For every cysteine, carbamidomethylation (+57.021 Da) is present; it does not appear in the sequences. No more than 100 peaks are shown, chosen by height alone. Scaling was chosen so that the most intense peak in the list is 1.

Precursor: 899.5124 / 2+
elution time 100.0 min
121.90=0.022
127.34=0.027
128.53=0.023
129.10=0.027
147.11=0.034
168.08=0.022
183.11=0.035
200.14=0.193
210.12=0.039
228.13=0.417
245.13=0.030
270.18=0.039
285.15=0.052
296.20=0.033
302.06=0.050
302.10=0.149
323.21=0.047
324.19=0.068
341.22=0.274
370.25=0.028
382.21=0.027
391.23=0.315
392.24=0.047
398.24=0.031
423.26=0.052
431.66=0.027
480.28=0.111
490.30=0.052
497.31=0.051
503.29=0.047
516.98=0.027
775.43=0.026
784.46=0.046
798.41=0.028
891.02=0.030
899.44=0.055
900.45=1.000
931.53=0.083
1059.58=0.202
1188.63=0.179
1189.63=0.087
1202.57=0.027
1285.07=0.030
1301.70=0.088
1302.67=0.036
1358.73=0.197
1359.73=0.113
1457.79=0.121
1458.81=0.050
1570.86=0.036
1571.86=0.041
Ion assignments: 147.11 [y1]; 391.23 [y3]; 490.30 [y4]; 775.43 [y7]; 931.53 [y9]; 1059.58 [y11]; 1188.63 [y12]; 1301.70 [y13]; 1358.73 [y14]; 1457.79 [y15]; 1570.86 [y16]; 228.13 [b2]; 341.22 [b3]; 497.31 [b5]; 129.10 [y1-H2O]; 210.12 [b2-H2O]; 323.21 [b3-H2O]; 324.19 [b3-NH3]; 423.26 [b4-NH3]; 480.28 [b5-NH3]; 200.14 [a2]; 245.13 [PF internal]; 270.18 [IVG internal]; 285.15 [GAGV internal]; 296.20 [VVP internal]; 392.24 [y3 13C]; 1189.63 [y12 13C]; 1359.73 [y14 13C]; 1458.81 [y15 13C]; 1571.86 [y16 13C]
Peptide matches:
1. QVIVGIEGAGVEGVVPFK [very high, 99%]
PTMs: none | Intensity explained: 64% | From protein: 30S ribosomal protein S1 (BSQ49_06375, A0A3S6QPJ1) | Location: 38-55 | Precursor neutral mass: 1797.010 Da | Residues whose order the peaks leave open: Q1-V2, G8-A9, G10-V11, E12-V14, P16-F17

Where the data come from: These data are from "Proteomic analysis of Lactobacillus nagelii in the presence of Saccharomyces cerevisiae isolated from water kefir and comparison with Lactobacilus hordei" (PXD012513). Protease for the digest: trypsin. Note that the data were acquired on Q Exactive HF with HCD fragmentation.